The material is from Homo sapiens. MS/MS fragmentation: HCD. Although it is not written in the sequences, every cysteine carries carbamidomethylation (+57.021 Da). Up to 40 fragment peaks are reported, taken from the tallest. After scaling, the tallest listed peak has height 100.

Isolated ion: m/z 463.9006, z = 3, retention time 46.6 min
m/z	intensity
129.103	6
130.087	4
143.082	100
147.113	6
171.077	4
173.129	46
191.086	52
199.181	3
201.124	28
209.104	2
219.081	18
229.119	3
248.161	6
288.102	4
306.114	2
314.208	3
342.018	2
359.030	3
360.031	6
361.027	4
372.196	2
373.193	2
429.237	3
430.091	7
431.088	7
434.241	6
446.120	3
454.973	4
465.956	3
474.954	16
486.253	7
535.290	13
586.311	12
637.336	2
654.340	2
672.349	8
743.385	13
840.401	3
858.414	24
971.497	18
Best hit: AM(ox)SLLDAHTWTK 99%
Mods: oxidation on M2
Intensity explained: 64%
Backbone bonds with an ion: 10 of 11
Protein: Dual specificity protein phosphatase 18 (DUSP18, Q8NEJ0)
Organism: Homo sapiens
Neutral mass: 1388.680 Da
Residues the ladder does not order: A1-M2
Matched peaks:
147.113  y1
248.161  y2
434.241  y3
535.290  y4
672.349  y5
743.385  y6
372.196  y6++
858.414  y7
971.497  y8
486.253  y8++
586.311  y10++
219.081  b2
306.114  b3
129.103  y1-H2O
130.087  y1-NH3
654.340  y5-H2O
840.401  y7-H2O
288.102  b3-H2O
191.086  a2
173.129  internal SL-CO
201.124  internal SL
209.104  internal AH
229.119  internal LD
314.208  internal SLL
429.237  internal SLLD